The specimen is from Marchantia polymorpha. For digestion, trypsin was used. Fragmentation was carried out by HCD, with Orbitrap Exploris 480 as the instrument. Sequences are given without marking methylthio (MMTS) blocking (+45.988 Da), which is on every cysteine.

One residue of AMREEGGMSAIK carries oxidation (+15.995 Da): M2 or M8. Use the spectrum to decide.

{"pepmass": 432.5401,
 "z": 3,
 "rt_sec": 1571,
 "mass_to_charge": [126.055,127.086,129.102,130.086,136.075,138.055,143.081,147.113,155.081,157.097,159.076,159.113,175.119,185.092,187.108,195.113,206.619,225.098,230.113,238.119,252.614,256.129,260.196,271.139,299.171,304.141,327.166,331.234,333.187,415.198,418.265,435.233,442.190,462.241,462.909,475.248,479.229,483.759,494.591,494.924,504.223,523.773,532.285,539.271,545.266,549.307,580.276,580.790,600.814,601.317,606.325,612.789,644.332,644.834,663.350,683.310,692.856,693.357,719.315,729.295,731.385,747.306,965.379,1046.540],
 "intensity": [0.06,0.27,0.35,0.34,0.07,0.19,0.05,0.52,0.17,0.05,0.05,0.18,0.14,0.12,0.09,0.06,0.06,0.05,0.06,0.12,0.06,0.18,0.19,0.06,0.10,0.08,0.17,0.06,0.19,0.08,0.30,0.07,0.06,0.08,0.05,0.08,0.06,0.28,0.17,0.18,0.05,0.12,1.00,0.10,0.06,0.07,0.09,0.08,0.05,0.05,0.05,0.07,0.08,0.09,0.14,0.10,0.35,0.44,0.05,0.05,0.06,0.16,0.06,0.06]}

So it is M2: AM(+15.99)REEGGMSAIK. Localization to M2 is in line with y10^2+ at 539.271, y7 at 663.350 and b7 at 747.306; localization to M8 is not.

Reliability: 0.99
Peak assignments: 129.10 y1-18, 130.09 y1-17, 147.11 y1, 155.08 b2-64, 252.61 b4^2+, 260.20 y2, 331.23 y3, 418.27 y4, 504.22 b4, 532.29 y5-17, 539.27 y10^2+, 549.31 y5, 580.79 y11-64^2+, 606.33 y6, 612.79 y11^2+, 663.35 y7, 683.31 b7-64, 719.32 a7, 729.30 b7-18, 747.31 b7, 965.38 b9